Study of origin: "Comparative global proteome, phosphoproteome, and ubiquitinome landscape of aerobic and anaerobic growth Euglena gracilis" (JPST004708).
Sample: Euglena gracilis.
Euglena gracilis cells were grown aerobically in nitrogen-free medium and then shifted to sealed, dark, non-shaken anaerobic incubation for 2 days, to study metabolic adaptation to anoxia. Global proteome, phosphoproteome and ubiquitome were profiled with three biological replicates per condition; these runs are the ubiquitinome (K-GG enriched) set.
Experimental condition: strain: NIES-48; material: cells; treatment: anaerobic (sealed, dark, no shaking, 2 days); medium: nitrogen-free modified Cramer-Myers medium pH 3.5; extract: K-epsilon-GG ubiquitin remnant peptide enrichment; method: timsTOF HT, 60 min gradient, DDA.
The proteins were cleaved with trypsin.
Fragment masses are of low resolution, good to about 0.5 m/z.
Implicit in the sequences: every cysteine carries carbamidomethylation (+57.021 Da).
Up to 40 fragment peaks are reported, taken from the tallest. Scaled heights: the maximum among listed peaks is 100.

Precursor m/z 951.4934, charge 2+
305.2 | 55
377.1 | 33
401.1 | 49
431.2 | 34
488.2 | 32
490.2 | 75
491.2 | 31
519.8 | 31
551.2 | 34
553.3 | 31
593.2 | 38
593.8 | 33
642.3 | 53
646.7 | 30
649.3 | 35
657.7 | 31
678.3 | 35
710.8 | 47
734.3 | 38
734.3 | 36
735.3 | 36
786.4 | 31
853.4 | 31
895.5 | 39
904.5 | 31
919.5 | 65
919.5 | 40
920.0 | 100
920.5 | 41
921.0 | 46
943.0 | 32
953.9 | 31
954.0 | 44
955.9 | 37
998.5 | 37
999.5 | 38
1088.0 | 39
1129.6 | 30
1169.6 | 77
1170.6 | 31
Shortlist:
#1 LAM[Oxidation]SAMLGLEVQSHITGK, 0.70
#2 LAMSAM[Oxidation]LGLEVQSHITGK, 0.20
Same sequence; the site is what is uncertain.
Observed mass: 1900.972 Da
Peak identities (top candidate): 305.2 y3 | 401.1 b4-H2O | 490.2 b5 | 491.2 b5 isotope | 642.3 y6 | 734.3 b7 | 904.5 b9 | 998.5 y9